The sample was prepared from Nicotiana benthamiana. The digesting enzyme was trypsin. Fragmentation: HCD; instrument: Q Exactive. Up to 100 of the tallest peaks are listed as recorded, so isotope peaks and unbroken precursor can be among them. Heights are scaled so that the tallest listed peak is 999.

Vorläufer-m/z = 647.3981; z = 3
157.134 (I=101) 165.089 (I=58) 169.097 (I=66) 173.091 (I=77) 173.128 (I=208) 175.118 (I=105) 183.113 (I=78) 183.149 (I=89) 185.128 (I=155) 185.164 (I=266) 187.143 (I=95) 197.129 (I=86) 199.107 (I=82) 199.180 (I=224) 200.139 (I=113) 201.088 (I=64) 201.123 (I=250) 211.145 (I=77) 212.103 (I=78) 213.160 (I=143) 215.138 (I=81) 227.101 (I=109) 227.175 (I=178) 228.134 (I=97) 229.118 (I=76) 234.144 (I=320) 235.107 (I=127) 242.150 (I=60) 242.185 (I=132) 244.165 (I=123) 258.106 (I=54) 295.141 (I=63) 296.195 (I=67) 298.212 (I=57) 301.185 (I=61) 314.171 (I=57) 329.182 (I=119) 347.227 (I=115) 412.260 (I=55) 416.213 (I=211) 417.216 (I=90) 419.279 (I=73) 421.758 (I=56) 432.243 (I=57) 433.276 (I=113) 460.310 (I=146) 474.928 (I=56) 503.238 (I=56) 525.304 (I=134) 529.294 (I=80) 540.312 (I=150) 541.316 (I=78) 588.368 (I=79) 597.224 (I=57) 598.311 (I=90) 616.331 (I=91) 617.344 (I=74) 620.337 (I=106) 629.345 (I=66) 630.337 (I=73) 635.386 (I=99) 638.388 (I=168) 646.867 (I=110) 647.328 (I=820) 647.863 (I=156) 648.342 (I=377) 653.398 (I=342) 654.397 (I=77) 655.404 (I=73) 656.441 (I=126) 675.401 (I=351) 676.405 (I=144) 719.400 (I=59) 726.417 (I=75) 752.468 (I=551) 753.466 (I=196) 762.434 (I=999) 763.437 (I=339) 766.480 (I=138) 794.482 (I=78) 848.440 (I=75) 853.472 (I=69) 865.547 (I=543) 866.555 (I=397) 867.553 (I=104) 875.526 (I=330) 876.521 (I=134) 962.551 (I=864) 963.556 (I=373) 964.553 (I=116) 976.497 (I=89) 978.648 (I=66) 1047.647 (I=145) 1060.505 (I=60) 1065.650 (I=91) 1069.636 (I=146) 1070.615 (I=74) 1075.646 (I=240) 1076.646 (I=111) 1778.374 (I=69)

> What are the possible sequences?
VLKPGGTVLLSLSSQLISK
Conf.: 99%

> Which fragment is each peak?
int TV-CO at 173.128, int TV-H2O at 183.113, a2+ at 185.164, int LL-CO at 199.180, int TV at 201.123, b4-NH3++ at 211.145, int PGG at 212.103, b2+ at 213.160, int LL at 227.175, y2+ at 234.144, int QL at 242.150, int LK at 242.185, int SQL at 329.182, y3+ at 347.227, int LSSQ at 416.213, int LSSQ isotope at 417.216, b9++ at 433.276, y4+ at 460.310, int PGGTVL at 525.304, y5+ at 588.368, b7-H2O+ at 635.386, b7+ at 653.398, b7+ isotope at 654.397, y6+ at 675.401, y6+ isotope at 676.405, b8+ at 752.468, b8+ isotope at 753.466, y7+ at 762.434, y7+ isotope at 763.437, b9+ at 865.547, b9+ isotope at 866.555, b9+ 2nd isotope at 867.553, y8+ at 875.526, y9+ at 962.551, y9+ isotope at 963.556, y9+ 2nd isotope at 964.553, b10+ at 978.648, b11-H2O+ at 1047.647, b11+ at 1065.650, y10+ at 1075.646, y10+ isotope at 1076.646